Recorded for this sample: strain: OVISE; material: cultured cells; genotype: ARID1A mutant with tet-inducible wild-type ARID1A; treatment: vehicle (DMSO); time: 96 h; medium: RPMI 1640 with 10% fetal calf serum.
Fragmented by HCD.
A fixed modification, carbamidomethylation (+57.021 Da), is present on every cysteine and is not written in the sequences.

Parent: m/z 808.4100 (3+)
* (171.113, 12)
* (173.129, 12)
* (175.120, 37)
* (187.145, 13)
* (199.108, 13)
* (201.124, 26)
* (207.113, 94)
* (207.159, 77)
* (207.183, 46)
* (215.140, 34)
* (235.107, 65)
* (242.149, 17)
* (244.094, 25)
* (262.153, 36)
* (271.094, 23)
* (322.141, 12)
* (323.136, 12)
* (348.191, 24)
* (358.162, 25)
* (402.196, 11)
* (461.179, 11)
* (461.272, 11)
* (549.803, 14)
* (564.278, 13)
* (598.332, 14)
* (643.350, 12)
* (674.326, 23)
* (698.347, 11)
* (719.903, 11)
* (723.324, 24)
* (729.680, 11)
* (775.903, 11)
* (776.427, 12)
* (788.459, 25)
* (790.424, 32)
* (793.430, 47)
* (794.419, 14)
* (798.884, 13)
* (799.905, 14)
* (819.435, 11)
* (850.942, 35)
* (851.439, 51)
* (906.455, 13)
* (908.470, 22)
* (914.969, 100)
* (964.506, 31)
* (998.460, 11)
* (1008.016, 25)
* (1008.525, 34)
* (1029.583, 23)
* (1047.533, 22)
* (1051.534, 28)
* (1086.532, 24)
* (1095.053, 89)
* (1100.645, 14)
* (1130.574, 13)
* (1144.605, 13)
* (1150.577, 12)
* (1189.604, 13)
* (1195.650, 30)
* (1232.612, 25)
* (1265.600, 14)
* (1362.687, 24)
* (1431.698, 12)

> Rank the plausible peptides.
  YASSSVQDFSRPPPQLVSTSNR	99%

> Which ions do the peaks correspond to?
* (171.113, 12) ?
* (173.129, 12) ?
* (175.120, 37) y1
* (187.145, 13) ?
* (199.108, 13) ?
* (201.124, 26) ?
* (207.113, 94) a2
* (207.159, 77) ?
* (207.183, 46) ?
* (215.140, 34) ?
* (235.107, 65) b2
* (242.149, 17) QL internal
* (244.094, 25) QD internal
* (262.153, 36) ?
* (271.094, 23) ?
* (322.141, 12) b3
* (323.136, 12) ?
* (348.191, 24) ?
* (358.162, 25) ?
* (402.196, 11) ?
* (461.179, 11) ?
* (461.272, 11) ?
* (549.803, 14) y10++
* (564.278, 13) y5
* (598.332, 14) y11++
* (643.350, 12) ?
* (674.326, 23) ?
* (698.347, 11) ?
* (719.903, 11) y13++
* (723.324, 24) b7
* (729.680, 11) ?
* (775.903, 11) ?
* (776.427, 12) y7
* (788.459, 25) ?
* (790.424, 32) ?
* (793.430, 47) y14++
* (794.419, 14) ?
* (798.884, 13) ?
* (799.905, 14) ?
* (819.435, 11) ?
* (850.942, 35) y15++
* (851.439, 51) y15++ isotope
* (906.455, 13) y16-NH3++
* (908.470, 22) ?
* (914.969, 100) y16++
* (964.506, 31) y17++
* (998.460, 11) ?
* (1008.016, 25) y18++
* (1008.525, 34) y18++ isotope
* (1029.583, 23) ?
* (1047.533, 22) ?
* (1051.534, 28) y19++
* (1086.532, 24) y20-NH3++
* (1095.053, 89) y20++
* (1100.645, 14) ?
* (1130.574, 13) y21++
* (1144.605, 13) ?
* (1150.577, 12) ?
* (1189.604, 13) ?
* (1195.650, 30) y11
* (1232.612, 25) ?
* (1265.600, 14) ?
* (1362.687, 24) ?
* (1431.698, 12) ?

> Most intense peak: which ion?
The ion y16++ accounts for m/z 914.969: the last 16 residues (QDFSRPPPQLVSTSNR), charge 2+.

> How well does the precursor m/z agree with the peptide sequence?
We calculate m/z 808.4032, so the error is +8.4 ppm.

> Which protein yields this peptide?
LIM domain only protein 7 (LMO7, Q8WWI1), residues 1535 to 1556.